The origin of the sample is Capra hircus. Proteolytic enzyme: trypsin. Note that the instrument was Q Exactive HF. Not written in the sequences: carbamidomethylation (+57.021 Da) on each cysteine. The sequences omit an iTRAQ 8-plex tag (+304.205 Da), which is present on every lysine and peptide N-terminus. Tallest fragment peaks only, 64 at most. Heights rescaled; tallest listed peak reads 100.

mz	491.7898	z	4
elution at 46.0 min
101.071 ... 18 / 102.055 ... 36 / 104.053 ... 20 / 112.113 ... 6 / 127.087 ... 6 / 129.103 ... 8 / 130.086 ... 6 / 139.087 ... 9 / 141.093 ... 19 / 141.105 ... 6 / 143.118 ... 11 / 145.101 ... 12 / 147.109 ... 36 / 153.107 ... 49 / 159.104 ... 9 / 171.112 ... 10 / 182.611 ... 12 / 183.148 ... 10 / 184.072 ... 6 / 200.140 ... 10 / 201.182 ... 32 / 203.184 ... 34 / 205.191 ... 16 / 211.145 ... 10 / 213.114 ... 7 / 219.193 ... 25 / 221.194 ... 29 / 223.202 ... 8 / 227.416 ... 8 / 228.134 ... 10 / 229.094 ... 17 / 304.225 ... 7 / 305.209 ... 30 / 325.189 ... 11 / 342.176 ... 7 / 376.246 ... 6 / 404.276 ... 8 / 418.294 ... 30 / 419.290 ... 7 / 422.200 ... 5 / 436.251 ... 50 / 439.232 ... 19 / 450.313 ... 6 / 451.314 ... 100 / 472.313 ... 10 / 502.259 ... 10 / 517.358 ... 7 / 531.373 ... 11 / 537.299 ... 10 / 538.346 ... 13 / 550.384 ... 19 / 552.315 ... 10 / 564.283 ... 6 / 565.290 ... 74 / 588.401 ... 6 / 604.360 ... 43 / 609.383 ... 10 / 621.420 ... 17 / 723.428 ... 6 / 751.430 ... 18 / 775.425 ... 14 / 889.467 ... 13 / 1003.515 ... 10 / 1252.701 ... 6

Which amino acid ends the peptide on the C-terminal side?
K, that is, lysine.

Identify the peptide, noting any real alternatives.
MEPLNNLQVAVK
Probability: 99%

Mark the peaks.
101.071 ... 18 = imm. Q / 102.055 ... 36 = imm. E / 104.053 ... 20 = imm. M / 112.113 ... 6 = n/a / 127.087 ... 6 = n/a / 129.103 ... 8 = n/a / 130.086 ... 6 = n/a / 139.087 ... 9 = n/a / 141.093 ... 19 = n/a / 141.105 ... 6 = n/a / 143.118 ... 11 = n/a / 145.101 ... 12 = n/a / 147.109 ... 36 = n/a / 153.107 ... 49 = n/a / 159.104 ... 9 = n/a / 171.112 ... 10 = n/a / 182.611 ... 12 = n/a / 183.148 ... 10 = n/a / 184.072 ... 6 = n/a / 200.140 ... 10 = n/a / 201.182 ... 32 = n/a / 203.184 ... 34 = n/a / 205.191 ... 16 = n/a / 211.145 ... 10 = n/a / 213.114 ... 7 = n/a / 219.193 ... 25 = n/a / 221.194 ... 29 = n/a / 223.202 ... 8 = n/a / 227.416 ... 8 = n/a / 228.134 ... 10 = n/a / 229.094 ... 17 = n/a / 304.225 ... 7 = n/a / 305.209 ... 30 = intact tag / 325.189 ... 11 = n/a / 342.176 ... 7 = int(LNN) / 376.246 ... 6 = n/a / 404.276 ... 8 = n/a / 418.294 ... 30 = n/a / 419.290 ... 7 = n/a / 422.200 ... 5 = n/a / 436.251 ... 50 = b1 / 439.232 ... 19 = n/a / 450.313 ... 6 = n/a / 451.314 ... 100 = y1 / 472.313 ... 10 = n/a / 502.259 ... 10 = n/a / 517.358 ... 7 = n/a / 531.373 ... 11 = n/a / 537.299 ... 10 = a2 / 538.346 ... 13 = y7++ / 550.384 ... 19 = y2 / 552.315 ... 10 = n/a / 564.283 ... 6 = n/a / 565.290 ... 74 = b2 / 588.401 ... 6 = n/a / 604.360 ... 43 = n/a / 609.383 ... 10 = n/a / 621.420 ... 17 = y3 / 723.428 ... 6 = n/a / 751.430 ... 18 = n/a / 775.425 ... 14 = b4 / 889.467 ... 13 = b5 / 1003.515 ... 10 = b6 / 1252.701 ... 6 = n/a

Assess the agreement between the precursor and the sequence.
The calculated m/z equals 491.7919; accordingly, the error equals -4.3 ppm.

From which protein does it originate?
AP complex subunit beta (A0A8C2RGM4), residues 788 to 799; it is shared, with other genes numbering 3.